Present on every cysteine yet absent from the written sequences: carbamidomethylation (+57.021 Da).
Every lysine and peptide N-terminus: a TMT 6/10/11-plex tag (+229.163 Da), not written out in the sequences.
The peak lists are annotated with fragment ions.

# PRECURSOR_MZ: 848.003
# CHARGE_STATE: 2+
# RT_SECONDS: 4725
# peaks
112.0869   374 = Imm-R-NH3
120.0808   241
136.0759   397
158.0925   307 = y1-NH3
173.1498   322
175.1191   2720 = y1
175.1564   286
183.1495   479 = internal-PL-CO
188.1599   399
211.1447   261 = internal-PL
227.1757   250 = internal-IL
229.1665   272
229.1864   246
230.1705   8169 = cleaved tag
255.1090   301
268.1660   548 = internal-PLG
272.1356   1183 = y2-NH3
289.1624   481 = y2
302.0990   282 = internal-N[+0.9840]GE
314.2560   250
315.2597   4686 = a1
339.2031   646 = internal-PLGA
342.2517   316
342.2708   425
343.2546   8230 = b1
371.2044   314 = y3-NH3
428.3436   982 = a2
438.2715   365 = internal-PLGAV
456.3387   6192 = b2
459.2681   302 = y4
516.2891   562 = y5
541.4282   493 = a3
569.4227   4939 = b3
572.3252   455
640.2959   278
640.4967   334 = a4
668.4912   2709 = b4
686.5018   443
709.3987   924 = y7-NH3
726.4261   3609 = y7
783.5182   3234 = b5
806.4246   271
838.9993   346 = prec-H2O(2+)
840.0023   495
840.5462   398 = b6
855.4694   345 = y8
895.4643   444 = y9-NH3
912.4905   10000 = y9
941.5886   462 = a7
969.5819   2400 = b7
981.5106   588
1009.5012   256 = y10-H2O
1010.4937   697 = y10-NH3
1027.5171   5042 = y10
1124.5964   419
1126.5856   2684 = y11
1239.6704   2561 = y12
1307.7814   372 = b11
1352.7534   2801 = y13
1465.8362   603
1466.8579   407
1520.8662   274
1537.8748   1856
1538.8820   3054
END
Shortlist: {"IILVN[+0.9840]GEPLGAVNR": "very high"}
Theoretical neutral mass: 1693.9930 Da
Intensity explained: 87%
Bond coverage: 12 of 13
Taxon: Synechococcus elongatus
Stretches of unproven order: P8-L9

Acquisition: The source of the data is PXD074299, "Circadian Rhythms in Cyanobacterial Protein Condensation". Organism: Synechococcus elongatus PCC 7942 = FACHB-805. The sample: strain: PCC 7942; time: dawn; extract: insoluble pellet fraction. Digestion of the proteins employed trypsin. Note that the data were acquired on Orbitrap Fusion Lumos with HCD fragmentation.